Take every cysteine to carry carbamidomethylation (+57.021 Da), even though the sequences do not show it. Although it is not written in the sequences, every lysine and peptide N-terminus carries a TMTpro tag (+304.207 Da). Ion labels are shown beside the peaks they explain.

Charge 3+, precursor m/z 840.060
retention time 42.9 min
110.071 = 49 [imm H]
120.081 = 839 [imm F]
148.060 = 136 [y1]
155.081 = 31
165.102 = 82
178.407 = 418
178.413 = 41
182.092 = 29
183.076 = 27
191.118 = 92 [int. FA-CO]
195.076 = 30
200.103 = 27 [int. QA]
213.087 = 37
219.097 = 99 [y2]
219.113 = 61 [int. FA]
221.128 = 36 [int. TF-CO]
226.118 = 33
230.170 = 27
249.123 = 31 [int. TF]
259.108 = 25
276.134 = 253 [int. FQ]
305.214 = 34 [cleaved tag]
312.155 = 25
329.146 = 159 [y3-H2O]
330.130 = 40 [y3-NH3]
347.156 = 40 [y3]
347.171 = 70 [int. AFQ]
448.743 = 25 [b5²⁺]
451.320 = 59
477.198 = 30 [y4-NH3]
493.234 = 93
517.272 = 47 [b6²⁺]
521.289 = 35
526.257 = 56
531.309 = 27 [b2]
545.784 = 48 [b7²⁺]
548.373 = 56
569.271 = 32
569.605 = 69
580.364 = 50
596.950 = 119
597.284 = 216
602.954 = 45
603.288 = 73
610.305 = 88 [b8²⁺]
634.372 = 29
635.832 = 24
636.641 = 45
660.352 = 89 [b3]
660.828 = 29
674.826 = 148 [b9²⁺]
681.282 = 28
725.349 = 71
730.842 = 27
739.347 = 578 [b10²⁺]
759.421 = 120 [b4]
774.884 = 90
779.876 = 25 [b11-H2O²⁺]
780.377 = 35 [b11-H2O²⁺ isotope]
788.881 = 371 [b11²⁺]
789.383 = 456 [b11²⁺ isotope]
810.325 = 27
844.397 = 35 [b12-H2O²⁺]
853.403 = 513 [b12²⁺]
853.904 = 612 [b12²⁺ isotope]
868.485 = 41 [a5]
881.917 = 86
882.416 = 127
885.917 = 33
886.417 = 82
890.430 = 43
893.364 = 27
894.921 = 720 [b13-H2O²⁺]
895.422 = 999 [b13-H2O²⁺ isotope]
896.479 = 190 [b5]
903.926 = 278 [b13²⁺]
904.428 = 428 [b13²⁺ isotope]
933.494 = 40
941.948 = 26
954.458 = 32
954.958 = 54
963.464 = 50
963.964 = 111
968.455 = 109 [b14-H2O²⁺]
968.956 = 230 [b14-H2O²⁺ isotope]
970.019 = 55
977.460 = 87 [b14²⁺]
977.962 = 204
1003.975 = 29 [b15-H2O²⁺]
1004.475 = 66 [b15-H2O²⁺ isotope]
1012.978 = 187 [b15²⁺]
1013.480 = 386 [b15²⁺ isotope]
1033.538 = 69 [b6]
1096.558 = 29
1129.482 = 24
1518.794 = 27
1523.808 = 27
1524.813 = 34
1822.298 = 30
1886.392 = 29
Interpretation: PEEVHHGEEEVETFAFQAE
Estimated confidence: high, 99%
Mods: only the fixed ones; Elemental formula: C105[13C]7H161N25[15N]2O39; Bond coverage: 17 of 18; Residues whose order the peaks leave open: P1-E2

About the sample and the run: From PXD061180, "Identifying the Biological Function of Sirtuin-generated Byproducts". The sample comes from Homo sapiens. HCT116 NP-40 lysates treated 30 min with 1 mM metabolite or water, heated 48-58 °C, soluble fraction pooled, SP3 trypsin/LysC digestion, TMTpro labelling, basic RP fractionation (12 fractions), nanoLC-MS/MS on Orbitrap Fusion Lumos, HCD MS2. Experimental condition: strain: HCT116; material: cell lysate; extract: soluble fraction after 48-58 °C heat gradient; multiplexed treatments: water control, O-acetyl-ADP-ribose, ADP-ribose, nicotinamide, NAD, AMP (1 mM each). For digestion, trypsin was used. Instrument: Orbitrap Fusion Lumos, HCD.